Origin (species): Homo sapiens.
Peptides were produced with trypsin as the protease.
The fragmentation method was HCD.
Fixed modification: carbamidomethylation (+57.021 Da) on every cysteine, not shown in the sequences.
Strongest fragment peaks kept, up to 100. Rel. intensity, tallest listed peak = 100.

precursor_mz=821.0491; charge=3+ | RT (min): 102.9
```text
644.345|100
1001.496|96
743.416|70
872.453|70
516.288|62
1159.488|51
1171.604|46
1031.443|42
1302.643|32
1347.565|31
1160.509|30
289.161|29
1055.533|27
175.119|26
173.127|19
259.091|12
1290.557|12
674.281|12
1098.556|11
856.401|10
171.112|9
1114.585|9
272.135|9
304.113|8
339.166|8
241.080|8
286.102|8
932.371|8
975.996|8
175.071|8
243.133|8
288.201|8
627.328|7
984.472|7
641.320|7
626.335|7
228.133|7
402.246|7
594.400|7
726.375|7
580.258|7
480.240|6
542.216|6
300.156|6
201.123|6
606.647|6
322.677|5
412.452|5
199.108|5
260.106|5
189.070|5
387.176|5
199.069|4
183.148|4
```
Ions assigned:
mz,ion
175.12,y1 +R
289.16,y2 +N
402.25,y3 +I
516.29,y4 +N
644.35,y5 +Q
322.68,y5++
743.42,y6 +V
872.45,y7 +E
1001.50,y8 +E
1114.59,y9 +L
1171.60,y10 +G
1302.64,y11 +M
175.07,b2 +SS
304.11,b3 +E
932.37,b8
1031.44,b9 +V
1159.49,b10 +Q
580.26,b10++
1290.56,b11 +M
1347.57,b12 +G
674.28,b12++
272.14,y2-NH3
627.33,y5-NH3
984.47,y8-NH3
286.10,b3-H2O
171.11,internal GL
189.07,internal MG
228.13,internal VQ
241.08,internal EE-H2O
243.13,internal LE
259.09,internal EE
260.11,internal QM
300.16,internal GLE
Candidate: SSEFETHNVQMGLEEVQNINR
Probability: 99%
Modifications: none | Formula: C102H161N31O38S | Calculated mass: 2460.1340 Da | Taxon: Homo sapiens | Stretches of unproven order: F4-N8